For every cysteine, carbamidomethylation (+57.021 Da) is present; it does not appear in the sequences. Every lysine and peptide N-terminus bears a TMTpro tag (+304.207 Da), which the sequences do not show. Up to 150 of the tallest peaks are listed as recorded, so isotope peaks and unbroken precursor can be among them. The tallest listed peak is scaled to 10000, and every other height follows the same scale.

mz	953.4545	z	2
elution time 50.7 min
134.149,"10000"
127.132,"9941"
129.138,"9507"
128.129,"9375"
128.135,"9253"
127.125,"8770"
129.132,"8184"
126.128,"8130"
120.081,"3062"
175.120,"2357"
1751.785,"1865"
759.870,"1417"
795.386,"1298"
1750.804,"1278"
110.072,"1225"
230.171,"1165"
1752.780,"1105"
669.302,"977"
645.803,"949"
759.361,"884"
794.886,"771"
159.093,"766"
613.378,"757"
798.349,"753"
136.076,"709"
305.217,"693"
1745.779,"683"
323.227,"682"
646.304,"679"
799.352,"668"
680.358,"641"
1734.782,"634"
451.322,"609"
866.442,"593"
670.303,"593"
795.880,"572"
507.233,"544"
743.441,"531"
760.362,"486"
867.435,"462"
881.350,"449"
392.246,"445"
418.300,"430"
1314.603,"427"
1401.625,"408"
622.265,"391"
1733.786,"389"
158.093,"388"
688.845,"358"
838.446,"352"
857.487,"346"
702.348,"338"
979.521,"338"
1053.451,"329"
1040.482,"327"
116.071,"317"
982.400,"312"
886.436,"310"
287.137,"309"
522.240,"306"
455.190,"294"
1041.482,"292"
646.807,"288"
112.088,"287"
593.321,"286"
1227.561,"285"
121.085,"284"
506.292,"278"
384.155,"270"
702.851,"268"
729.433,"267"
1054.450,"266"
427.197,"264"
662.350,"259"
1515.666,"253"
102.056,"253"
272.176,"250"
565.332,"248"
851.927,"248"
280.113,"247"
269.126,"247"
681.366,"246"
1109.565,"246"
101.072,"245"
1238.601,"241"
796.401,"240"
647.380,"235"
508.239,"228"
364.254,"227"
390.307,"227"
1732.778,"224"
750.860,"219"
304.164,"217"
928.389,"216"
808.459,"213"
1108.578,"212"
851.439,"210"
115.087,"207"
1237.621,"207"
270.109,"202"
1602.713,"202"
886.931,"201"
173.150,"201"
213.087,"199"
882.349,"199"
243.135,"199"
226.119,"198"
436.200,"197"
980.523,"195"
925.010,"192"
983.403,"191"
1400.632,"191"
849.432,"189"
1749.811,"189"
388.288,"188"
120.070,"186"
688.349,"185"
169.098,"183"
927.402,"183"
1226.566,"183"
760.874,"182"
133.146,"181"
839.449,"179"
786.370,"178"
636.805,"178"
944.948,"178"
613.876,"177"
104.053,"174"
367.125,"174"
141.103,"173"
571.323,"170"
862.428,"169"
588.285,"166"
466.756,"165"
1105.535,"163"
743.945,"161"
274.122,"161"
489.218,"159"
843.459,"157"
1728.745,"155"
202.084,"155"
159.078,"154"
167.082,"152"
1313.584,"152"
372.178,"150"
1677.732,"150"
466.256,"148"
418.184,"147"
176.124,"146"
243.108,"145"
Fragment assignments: 175.120 -> y(1), 304.164 -> y(2), 522.240 -> y(4), 669.302 -> y(5), 798.349 -> y(6), 927.402 -> y(7), 1040.482 -> y(8), 1226.566 -> y(9), 1313.584 -> y(10), 1400.632 -> y(11), 392.246 -> b(1), 506.292 -> b(2), 593.321 -> b(3), 680.358 -> b(4), 866.442 -> b(5), 979.521 -> b(6), 1108.578 -> b(7), 1237.621 -> b(8), 1602.713 -> b(11), 158.093 -> y(1)-NH3, 287.137 -> y(2)-NH3, 418.184 -> y(3)-NH3, 455.190 -> y(7)-H2O^2, 662.350 -> b(4)-H2O, 364.254 -> a(1), 565.332 -> a(3), 838.446 -> a(5), 944.948 -> parent-NH3^2, 372.178 -> internal LEE, 102.056 -> Imm-E, 104.053 -> Imm-M, 112.088 -> Imm-R-NH3, 120.081 -> Imm-F, 159.093 -> Imm-W, 305.217 -> tag ion, 126.128 -> reporter, 127.125 -> reporter, 127.132 -> reporter, 128.129 -> reporter, 128.135 -> reporter, 129.132 -> reporter, 129.138 -> reporter, 133.146 -> reporter, 134.149 -> reporter, 121.085 -> Imm-F+i, 176.124 -> y(1)+i, 670.303 -> y(5)+i, 681.366 -> b(4)+i, 799.352 -> y(6)+i, 839.449 -> a(5)+i, 980.523 -> b(6)+i, 1041.482 -> y(8)+i
Peptide call: SNSSWLEEFSMER
Chance of being right: 0.99
Mass error: +2.4 ppm | Intensity explained: 71% | Cleavages seen: 11 of 12 | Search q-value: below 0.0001 | Protein's organism: Mus musculus | Observed mass: 1904.894 Da | Stretches of unproven order: S10-M11

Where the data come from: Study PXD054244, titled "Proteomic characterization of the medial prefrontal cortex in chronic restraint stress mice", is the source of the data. The sample material stems from Mus musculus. Experimental condition: material: medial prefrontal cortex. Proteolysis: trypsin. Instrument for these spectra: Orbitrap Fusion Lumos.